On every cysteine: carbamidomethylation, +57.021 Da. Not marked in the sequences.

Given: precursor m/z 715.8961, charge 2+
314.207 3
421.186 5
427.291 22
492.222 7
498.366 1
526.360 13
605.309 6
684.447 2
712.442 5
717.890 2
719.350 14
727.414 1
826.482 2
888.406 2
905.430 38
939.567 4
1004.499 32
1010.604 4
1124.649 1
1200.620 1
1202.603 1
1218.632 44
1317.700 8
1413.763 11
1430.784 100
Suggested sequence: LVK(+86.04)VWNLANCK
Chance of being right: 90%
Modified residues: hydroxyisobutyrylation on K3
Precursor error: +1.7 ppm
Matched intensity: 95%
Source protein: Small ribosomal subunit protein RACK1 (Rack1, P68040)
Order taken from the database: C10-K11
Fragment assignments:
1430.784  precursor+
1218.632  y9+
905.430  y7+
1004.499  y8+
427.291  b3+
719.350  y6+
526.360  b4+
1317.700  y10+
492.222  y4+
605.309  y5+
421.186  y3+
712.442  b5+
1010.604  b8+
939.567  b7+
314.207  internal-VK(+86.04)
826.482  b6+
888.406  y7-NH3+
684.447  a5+
498.366  a4+
1124.649  b9+

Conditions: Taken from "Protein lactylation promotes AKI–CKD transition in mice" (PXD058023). Organism: Mus musculus. Conditions of this sample: material: kidney. Protein cleavage by trypsin. Run on timsTOF Pro. These are deconvoluted peaks, so an ion of higher charge, the precursor included, can appear at its 1+ m/z.